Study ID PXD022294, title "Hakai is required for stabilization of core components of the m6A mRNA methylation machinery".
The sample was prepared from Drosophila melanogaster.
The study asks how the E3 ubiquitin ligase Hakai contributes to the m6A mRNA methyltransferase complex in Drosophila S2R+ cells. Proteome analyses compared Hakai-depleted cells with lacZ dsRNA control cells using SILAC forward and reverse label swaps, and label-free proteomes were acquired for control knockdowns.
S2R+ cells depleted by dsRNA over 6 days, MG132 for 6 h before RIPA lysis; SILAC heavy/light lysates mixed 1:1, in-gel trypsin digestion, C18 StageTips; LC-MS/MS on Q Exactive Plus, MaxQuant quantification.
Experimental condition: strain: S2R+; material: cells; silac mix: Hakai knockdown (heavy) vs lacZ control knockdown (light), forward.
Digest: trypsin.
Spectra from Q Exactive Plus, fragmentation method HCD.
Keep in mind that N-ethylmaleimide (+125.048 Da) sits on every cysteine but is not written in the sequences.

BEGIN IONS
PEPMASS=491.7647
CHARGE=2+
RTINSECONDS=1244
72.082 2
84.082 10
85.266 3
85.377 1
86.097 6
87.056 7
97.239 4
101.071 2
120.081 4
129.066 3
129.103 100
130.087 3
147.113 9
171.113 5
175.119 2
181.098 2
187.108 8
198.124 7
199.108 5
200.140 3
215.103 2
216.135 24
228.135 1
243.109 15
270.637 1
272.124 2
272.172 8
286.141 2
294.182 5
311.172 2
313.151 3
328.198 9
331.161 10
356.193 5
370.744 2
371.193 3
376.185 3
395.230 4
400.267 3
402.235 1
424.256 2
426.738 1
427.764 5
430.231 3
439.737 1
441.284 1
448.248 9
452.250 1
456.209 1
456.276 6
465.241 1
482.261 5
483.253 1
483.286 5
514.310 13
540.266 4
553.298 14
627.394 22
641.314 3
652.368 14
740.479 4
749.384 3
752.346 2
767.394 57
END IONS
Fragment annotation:
  72.082 imm V
  84.082 imm K-17
  120.081 imm F
  129.103 y1-18
  130.087 y1-17
  147.113 y1
  198.124 b2-18
  199.108 b2-17
  216.135 b2
  286.141 b6-17^2
  294.182 y2
  313.151 b3-18
  331.161 b3
  395.230 y3
  402.235 a4
  430.231 b4
  439.737 y8-17^2
  448.248 y8^2
  482.261 y4
  483.253 precursor-17^2
  553.298 y5
  652.368 y6
  749.384 y7-18
  767.394 y7
Best hit: SKDVASTFK
How sure: 0.99
Modified residues: none
Precursor mass error: +1.8 ppm
Neutral mass: 981.515 Da
Residues whose order the peaks leave open: none
Likely co-fragmented peptide: AGNILNKPR, 2+, precursor 491.79. Ions: b2 129.066, y1 175.119, b3 243.109, y2 272.172, b4 356.193, y3 400.267, y4 514.310, y5 627.394, y6 740.479